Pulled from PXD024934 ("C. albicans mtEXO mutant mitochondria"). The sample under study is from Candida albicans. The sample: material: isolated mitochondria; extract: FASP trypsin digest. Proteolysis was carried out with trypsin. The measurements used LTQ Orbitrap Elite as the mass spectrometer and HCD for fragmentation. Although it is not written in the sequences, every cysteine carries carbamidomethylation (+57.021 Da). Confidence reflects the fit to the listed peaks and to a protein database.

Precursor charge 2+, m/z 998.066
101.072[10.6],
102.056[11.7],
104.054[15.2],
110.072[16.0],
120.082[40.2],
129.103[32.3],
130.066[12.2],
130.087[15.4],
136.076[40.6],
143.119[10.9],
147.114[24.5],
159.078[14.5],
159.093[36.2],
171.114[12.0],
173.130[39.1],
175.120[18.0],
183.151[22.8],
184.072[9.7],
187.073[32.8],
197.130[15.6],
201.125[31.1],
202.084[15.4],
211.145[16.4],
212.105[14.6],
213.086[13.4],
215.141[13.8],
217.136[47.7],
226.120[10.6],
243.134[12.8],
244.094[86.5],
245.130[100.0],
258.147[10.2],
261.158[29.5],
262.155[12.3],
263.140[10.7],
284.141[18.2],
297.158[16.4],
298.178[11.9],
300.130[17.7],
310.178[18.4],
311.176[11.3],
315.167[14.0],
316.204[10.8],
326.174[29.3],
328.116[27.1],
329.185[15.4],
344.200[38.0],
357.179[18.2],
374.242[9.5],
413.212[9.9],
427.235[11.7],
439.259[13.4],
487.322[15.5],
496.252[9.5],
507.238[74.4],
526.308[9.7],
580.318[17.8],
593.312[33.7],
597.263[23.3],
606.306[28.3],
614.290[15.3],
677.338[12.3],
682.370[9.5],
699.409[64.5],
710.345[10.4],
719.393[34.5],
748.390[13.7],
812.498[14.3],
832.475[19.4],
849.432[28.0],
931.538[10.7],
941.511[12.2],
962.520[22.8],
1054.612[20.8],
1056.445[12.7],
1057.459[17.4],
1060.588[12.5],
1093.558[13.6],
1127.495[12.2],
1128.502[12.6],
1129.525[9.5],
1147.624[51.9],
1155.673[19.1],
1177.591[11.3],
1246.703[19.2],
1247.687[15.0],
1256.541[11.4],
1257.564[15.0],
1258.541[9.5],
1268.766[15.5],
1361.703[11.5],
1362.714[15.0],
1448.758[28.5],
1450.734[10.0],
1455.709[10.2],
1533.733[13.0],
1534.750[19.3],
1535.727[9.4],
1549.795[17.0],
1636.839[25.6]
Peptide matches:
* NSINNALLTLEIPDLINK | secure, 99%
PTMs: none; Formula: C88H151N23O29; Theoretical neutral mass: 1994.1048 Da; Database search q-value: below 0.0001; From protein: Homoaconitase, mitochondrial (LYS4, Q5A644); Measured neutral mass: 1994.117 Da
Peak assignments:
y6: 699.409
y1-H2O: 129.103
y2: 261.158
y1: 147.114
b6-NH3: 597.263
y9: 1054.612
y15-NH3++: 832.475
y10: 1155.673
b3-H2O: 297.158
y11: 1268.766
y4: 487.322
b2: 202.084
y1-NH3: 130.087
b6: 614.290
y7: 812.498
b3: 315.167
b9: 941.511
E immonium: 102.056
b7-NH3: 710.345
b2-H2O: 184.072
y3: 374.242
y6-NH3: 682.370